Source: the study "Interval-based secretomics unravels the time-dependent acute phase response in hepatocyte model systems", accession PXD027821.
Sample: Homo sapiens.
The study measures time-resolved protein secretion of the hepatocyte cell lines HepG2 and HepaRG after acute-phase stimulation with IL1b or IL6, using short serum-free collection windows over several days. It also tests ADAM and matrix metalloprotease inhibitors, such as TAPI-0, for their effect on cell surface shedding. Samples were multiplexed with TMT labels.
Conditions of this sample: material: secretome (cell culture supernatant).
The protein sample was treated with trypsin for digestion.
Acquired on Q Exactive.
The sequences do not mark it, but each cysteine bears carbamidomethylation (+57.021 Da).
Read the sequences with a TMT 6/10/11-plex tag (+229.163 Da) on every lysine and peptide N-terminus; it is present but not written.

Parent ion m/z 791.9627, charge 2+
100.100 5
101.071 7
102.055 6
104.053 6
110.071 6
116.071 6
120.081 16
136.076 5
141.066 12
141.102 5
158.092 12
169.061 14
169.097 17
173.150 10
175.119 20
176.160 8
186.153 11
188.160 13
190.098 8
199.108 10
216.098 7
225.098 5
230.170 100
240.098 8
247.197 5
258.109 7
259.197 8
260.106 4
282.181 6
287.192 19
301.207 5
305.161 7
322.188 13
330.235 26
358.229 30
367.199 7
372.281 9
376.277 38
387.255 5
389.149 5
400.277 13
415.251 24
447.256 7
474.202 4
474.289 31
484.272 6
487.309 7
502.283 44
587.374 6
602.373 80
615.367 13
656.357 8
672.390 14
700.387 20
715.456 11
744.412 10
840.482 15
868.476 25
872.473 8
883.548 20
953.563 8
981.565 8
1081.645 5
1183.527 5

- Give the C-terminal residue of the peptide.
  Lysine, symbol K.

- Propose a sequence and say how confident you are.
  QGSPTPALPEK, probability 0.99

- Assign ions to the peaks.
  230.17 [cleaved tag]; 602.37 [y3]; 502.28 [b3]; 376.28 [y1]; 474.29 [a3]; 358.23 [b1]; 330.24 [a1]; 868.48 [b7]; 415.25 [b2]; 700.39 [b5]; 883.55 [y6]; 169.10 [int(PA)]; 840.48 [a7]; 672.39 [a5]; 715.46 [y4]; 199.11 [int(PT)]; 981.57 [b8]; 953.56 [a8]; 487.31 [y2-H2O]; 101.07 [imm Q]; 367.20 [int(PTPA)]; 102.06 [imm E]; 484.27 [b3-H2O]; 282.18 [int(PAL)]; 387.26 [a2]; 141.10 [int(PA-CO)]; 1081.65 [y8]

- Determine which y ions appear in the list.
  y1, y3, y4, y6 and y8.

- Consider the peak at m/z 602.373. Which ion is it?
  Ion y3 is the peak at m/z 602.373: the last 3 residues (PEK), charge 1+.

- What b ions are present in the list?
  b1, b2, b3, b5, b7 and b8.

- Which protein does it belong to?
  Tensin-1 (TNS1, Q9HBL0), residues 1483 to 1493.